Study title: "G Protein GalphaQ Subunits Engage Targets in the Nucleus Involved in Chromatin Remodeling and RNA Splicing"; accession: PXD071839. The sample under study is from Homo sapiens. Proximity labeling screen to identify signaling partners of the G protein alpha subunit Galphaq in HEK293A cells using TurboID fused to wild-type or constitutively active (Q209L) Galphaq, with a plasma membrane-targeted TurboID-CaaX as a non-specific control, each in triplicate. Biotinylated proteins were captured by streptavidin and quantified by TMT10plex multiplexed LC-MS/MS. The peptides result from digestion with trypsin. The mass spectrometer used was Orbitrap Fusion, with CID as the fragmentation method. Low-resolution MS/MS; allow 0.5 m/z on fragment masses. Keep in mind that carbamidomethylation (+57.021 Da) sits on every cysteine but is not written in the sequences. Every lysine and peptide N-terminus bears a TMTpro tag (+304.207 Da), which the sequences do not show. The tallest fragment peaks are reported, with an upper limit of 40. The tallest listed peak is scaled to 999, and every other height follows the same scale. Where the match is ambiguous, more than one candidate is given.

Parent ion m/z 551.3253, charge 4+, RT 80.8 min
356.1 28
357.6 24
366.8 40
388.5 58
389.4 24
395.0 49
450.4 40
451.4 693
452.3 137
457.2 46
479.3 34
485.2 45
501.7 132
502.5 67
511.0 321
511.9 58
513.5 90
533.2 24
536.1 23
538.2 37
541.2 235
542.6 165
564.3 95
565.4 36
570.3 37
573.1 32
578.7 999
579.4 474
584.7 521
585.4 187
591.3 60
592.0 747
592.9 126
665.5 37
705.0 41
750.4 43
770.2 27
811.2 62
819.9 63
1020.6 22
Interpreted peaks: 451.4 is y1 +K | 564.3 is y2 +L | 665.5 is y3 +T | 1020.6 is y6 +PEE | 511.0 is y6++ | 750.4 is b4 | 592.0 is b5++ +K | 705.0 is b7++ +PE | 819.9 is b9++ +ET | 501.7 is y6-H2O++ | 452.3 is y1 M+1 | 565.4 is y2 M+1
First choice: QSTEKPEETLK, 99%
Elemental formula: C78[13C]21H167N17[15N]6O31
Matched intensity: 40%
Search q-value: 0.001
Protein: A-kinase anchor protein 12 (AKAP12, Q02952)
Residues: 234-244
Observed mass: 2201.272 Da